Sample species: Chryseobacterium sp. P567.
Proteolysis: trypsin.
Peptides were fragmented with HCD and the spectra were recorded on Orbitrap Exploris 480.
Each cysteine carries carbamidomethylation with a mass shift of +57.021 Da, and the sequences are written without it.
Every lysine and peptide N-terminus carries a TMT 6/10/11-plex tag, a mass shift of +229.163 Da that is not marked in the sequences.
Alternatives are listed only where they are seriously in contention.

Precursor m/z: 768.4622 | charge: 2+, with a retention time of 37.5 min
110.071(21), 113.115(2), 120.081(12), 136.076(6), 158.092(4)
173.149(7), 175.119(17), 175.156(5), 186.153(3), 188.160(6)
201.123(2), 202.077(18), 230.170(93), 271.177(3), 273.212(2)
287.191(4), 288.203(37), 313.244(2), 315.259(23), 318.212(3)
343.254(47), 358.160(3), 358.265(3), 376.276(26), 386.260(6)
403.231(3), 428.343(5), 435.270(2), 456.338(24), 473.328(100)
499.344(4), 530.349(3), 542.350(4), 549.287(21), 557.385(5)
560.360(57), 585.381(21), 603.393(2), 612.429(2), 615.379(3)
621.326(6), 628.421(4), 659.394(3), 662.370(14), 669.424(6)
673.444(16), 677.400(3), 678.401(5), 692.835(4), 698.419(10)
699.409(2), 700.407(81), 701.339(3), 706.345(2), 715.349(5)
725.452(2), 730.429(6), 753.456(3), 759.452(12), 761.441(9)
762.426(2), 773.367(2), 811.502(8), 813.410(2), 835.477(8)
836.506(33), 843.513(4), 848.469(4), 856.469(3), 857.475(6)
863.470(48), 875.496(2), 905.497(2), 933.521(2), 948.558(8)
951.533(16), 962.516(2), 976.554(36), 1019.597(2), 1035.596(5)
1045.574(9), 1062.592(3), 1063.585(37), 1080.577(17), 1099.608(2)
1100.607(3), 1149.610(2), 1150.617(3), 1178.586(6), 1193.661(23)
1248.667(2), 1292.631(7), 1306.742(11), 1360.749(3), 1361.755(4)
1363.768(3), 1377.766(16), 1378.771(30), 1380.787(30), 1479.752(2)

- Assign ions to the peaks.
  376.276 -> y1 +K, 473.328 -> y2 +P, 560.360 -> y3 +S, 673.444 -> y4 +I, 836.506 -> y5 +Y, 951.533 -> y6 +D, 1080.577 -> y7 +E, 1193.661 -> y8 +L, 343.254 -> b1 +L, 456.338 -> b2 +L, 585.381 -> b3 +E, 700.407 -> b4 +D, 863.470 -> b5 +Y, 976.554 -> b6 +I, 1063.585 -> b7 +S, 358.265 -> y1-18, 542.350 -> y3-18, 933.521 -> y6-18, 1045.574 -> b7-18, 315.259 -> a1, 428.343 -> a2, 557.385 -> a3, 835.477 -> a5, 948.558 -> a6, 1035.596 -> a7, 759.452 -> precursor-18^2, 201.123 -> int. IS, 358.160 -> int. LED, 136.076 -> imm(Y), 230.170 -> whole tag

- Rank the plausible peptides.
  LLEDYISPK (fairly confident, 90%)

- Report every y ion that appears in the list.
  y1, y2, y3, y4, y5, y6, y7 and y8.

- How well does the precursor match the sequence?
  Calculated m/z: 768.4579; error: +5.6 ppm.

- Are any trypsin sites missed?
  No missed sites.